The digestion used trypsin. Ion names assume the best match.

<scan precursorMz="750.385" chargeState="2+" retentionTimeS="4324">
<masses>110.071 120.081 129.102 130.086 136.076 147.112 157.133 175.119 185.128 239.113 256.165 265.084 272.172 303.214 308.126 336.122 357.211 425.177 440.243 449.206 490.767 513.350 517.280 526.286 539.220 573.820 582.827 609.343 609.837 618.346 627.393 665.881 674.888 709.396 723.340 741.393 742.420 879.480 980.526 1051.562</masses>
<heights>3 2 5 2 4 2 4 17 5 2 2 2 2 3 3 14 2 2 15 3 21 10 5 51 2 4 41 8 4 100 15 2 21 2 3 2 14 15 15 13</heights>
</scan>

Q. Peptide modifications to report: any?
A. Yes, report trioxidation on C1.

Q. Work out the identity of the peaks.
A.
| m/z | ion |
|---|---|
| 618.346 | y11^2 |
| 526.286 | y9^2 |
| 582.827 | y10^2 |
| 674.888 | y12^2 |
| 490.767 | y8^2 |
| 175.119 | y1 |
| 440.243 | y7^2 |
| 879.480 | y7 |
| 627.393 | y5 |
| 980.526 | y8 |
| 336.122 | b3 |
| 742.420 | y6 |
| 1051.562 | y9 |
| 513.350 | y4 |
| 609.343 | y11-H2O^2 |
| 517.280 | y9-H2O^2 |
| 185.128 | internal LA |
| 573.820 | y10-H2O^2 |
| 609.837 | y11-NH3^2 |
| 157.133 | internal LA-CO |
| 110.071 | H immonium |
| 449.206 | b4 |
| 308.126 | a3 |
| 303.214 | y2 |
| 425.177 | internal ATHD |
| 665.881 | y12-H2O^2 |
| 239.113 | internal TH |
| 357.211 | internal ALAT |
| 256.165 | internal ALA |
| 265.084 | b2 |

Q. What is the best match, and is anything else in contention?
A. C[+47.9847]LALATHDNPLKR, 0.90